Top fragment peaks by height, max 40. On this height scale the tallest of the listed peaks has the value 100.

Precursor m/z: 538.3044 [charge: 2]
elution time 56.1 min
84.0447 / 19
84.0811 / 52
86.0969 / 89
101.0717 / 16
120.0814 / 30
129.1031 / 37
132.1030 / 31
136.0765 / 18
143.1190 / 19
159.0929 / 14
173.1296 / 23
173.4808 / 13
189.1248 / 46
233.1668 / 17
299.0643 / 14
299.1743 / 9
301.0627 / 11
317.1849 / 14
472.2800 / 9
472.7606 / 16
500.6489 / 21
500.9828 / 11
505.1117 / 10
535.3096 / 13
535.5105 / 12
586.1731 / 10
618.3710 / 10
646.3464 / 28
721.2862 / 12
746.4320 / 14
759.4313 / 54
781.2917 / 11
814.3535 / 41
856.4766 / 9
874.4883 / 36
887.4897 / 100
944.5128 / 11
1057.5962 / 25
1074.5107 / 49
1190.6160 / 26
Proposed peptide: KTLESSIQGL (99%)
Formula: C46H82N12O17
Mass error: +2.0 ppm
Share of listed intensity explained: 50%
Cleavages seen: 5 of 9
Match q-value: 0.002
From protein: Actin-related protein 2/3 complex subunit 1A (ARPC1A, Q92747)
Location: 358-367
Stretches of unproven order: K1-E4
Interpreted peaks:
887.4897 → b8
86.0969 → L/I immonium
759.4313 → b7
84.0811 → K-NH3 immonium
189.1248 → y2
132.1030 → y1
646.3464 → b6
84.0447 → E-H2O immonium
101.0717 → Q immonium
472.7606 → b9(2+)
317.1849 → y3
944.5128 → b9
299.1743 → y3-H2O
472.2800 → b4

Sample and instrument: Source species: Homo sapiens. The peptides were analyzed without enzymatic digestion. Spectra from Orbitrap Fusion.